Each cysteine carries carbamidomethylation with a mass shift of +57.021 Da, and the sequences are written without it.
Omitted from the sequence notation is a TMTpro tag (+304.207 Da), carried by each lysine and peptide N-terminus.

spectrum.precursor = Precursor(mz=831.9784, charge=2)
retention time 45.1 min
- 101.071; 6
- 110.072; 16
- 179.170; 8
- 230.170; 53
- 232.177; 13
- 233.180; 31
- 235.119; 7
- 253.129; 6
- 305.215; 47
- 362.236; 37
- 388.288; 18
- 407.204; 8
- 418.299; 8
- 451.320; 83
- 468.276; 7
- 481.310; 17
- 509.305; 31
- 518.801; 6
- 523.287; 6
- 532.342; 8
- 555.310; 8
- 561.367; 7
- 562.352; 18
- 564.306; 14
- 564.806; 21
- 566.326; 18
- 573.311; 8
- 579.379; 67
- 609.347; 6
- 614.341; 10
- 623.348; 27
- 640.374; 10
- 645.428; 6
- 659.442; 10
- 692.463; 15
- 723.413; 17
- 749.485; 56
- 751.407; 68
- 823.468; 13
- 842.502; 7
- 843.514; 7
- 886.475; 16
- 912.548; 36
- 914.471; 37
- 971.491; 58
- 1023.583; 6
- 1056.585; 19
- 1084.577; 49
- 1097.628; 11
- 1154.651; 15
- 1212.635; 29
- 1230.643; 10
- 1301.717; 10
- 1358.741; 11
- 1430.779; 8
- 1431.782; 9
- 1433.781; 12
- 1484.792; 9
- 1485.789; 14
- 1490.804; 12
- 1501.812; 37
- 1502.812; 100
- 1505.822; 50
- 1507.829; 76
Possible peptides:
* GFGGQYGIQK - 99%
Calculated mass: 1661.9386 Da | Precursor mass error: +2.2 ppm | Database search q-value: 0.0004 | Species: Homo sapiens | Measured neutral mass: 1661.942 Da | Stretches of unproven order: none
Peak assignments: 101.071: imm. Q, 305.215: intact tag, 362.236: b1, 451.320: y1, 481.310: a2, 509.305: b2, 561.367: y2-H2O, 562.352: y2-NH3, 566.326: b3, 579.379: y2, 623.348: b4, 692.463: y3, 723.413: a5, 749.485: y4, 751.407: b5, 823.468: precursor-NH3^2, 886.475: a6, 912.548: y5, 914.471: b6, 971.491: b7, 1023.583: y6-NH3, 1056.585: a8, 1084.577: b8, 1097.628: y7, 1154.651: y8, 1212.635: b9, 1301.717: y9

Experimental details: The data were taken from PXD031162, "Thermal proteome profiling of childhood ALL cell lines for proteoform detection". The sample was obtained from Homo sapiens. The proteins were cleaved with trypsin. Fragment spectra were generated by HCD and measured on Q Exactive HF.